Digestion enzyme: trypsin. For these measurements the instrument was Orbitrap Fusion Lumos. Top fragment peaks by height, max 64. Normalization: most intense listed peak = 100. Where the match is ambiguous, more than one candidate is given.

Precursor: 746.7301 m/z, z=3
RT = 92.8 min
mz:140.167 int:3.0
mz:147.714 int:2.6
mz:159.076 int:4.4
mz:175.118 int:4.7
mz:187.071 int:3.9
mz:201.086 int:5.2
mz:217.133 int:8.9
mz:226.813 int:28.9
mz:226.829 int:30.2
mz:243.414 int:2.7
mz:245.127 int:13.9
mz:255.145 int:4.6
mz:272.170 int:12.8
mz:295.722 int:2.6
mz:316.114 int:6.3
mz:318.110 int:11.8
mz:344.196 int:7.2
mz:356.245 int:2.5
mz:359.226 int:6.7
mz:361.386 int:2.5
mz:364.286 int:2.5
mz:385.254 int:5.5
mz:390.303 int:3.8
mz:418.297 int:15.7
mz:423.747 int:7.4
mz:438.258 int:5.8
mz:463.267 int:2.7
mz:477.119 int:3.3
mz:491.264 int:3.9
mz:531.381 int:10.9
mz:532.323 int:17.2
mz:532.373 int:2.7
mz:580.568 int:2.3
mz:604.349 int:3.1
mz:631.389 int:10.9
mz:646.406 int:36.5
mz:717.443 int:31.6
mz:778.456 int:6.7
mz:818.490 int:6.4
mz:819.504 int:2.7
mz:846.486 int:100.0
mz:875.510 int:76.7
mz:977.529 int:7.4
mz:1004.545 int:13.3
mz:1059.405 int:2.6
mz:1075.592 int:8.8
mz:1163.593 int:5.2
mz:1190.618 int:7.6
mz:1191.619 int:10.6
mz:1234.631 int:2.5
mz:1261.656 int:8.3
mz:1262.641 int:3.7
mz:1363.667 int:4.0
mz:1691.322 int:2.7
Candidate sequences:
- (tmtpro)-LLDAEMADAEPFVFLPR, 0.99
Elemental formula: C97[13C]7H161N21[15N]2O29S
Monoisotopic mass: 2237.1727 Da
Mass error: -1.9 ppm
Intensity explained: 81%
Cleavages seen: 16 of 16
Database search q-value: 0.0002
Observed mass: 2237.168 Da
Residues the ladder does not order: none
Fragment matches: 846.486: b5 | 875.510: y7 | 646.406: b3 | 717.443: b4 | 532.323: y4 | 418.297: b1 | 245.127: internal PF | 1004.545: y8 | 272.170: y2 | 318.110: internal MAD | 531.381: b2 | 631.389: y5 | 1191.619: y10 M+1 | 217.133: internal PF-CO | 1075.592: y9 | 1261.656: y11 | 1190.618: y10 | 977.529: b6 | 344.196: internal PFV | 778.456: y6 | 818.490: a5 | 316.114: internal DAE | 438.258: y7^2+ | 385.254: y3 | 1163.593: b8 | 201.086: internal AE | 175.118: y1 | 255.145: y2-NH3 | 159.076: internal DA-CO | 1363.667: b10 | 187.071: internal DA | 491.264: internal PFVF | 390.303: a1 | 604.349: internal PFVFL | 1234.631: b9